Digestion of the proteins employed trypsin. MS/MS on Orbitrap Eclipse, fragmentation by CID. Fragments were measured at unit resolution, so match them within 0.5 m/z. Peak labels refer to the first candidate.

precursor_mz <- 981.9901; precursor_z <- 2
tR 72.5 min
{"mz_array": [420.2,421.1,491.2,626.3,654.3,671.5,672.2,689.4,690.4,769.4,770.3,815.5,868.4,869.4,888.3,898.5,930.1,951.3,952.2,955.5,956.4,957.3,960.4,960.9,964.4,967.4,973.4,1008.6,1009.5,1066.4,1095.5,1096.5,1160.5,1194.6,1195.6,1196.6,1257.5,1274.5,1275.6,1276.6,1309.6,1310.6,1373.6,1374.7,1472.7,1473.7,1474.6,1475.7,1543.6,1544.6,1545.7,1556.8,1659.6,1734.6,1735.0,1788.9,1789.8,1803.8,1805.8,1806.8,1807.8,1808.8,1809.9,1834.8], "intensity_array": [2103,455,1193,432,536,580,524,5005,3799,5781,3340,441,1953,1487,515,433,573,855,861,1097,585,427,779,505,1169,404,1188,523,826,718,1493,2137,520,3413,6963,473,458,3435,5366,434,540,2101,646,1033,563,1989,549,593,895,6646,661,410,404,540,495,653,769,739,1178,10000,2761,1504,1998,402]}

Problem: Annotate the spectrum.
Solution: 689.4 [y7], 1008.6 [y10 +GFD], 1095.5 [y11 +S], 1194.6 [y12 +V], 1309.6 [y13 +D], 1472.7 [y14 +Y], 1543.6 [y15 +A], 420.2 [b1 +[TMTpro]-D], 491.2 [b2 +A], 654.3 [b3 +Y], 769.4 [b4 +D], 868.4 [b5 +V], 955.5 [b6 +S], 1274.5 [b9 +GFD], 1373.6 [b10 +V], 1788.9 [b15], 671.5 [y7-18], 626.3 [a3], 421.1 [b1 13C], 770.3 [b4 13C], 956.4 [b6 13C], 1789.8 [b15 13C]

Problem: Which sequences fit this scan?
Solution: [TMTpro]-DAYDVSGFDVTVGGTR [99%]

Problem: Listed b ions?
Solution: b1, b2, b3, b4, b5, b6, b9, b10 and b15.

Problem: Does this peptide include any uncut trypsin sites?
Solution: Count: 0.

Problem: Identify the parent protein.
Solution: Spore coat protein A (KY5_6301, A0A291QHW4), residues 535 to 550.